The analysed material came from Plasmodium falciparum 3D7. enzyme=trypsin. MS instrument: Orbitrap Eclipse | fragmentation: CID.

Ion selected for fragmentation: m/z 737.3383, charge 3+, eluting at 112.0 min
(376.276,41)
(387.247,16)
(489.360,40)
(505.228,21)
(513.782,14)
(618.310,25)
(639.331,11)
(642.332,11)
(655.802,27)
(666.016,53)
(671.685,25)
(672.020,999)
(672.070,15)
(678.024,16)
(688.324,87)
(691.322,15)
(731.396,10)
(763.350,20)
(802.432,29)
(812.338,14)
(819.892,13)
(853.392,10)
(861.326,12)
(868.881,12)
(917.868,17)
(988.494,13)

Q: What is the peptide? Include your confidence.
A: [TMT6plex]-C[Carbamidomethyl]DIIAGES[Phospho]S[Phospho]DFHLK[TMT6plex] (prob. 99%)

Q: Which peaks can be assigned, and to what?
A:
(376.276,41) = y1
(387.247,16) = y4++
(489.360,40) = y2
(505.228,21) = b2
(513.782,14) = ?
(618.310,25) = b3
(639.331,11) = ?
(642.332,11) = ?
(655.802,27) = y9-H3PO4++
(666.016,53) = ?
(671.685,25) = ?
(672.020,999) = ?
(672.070,15) = ?
(678.024,16) = ?
(688.324,87) = ?
(691.322,15) = y10-H3PO4++
(731.396,10) = b4
(763.350,20) = ?
(802.432,29) = b5
(812.338,14) = b12-H3PO4++
(819.892,13) = ?
(853.392,10) = y12++
(861.326,12) = b12++
(868.881,12) = b13-H3PO4++
(917.868,17) = b13++
(988.494,13) = b7

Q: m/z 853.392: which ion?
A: m/z 853.392 corresponds to y12++, i.e. the last 12 residues (IIAGESSDFHLK), charge 2+.

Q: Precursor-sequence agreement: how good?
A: Since the calculated m/z is 737.3384, the error works out to -0.1 ppm.

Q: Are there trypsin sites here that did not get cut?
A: The peptide contains none.

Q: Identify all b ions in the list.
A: b2, b3, b4, b5, b7, b12 and b13.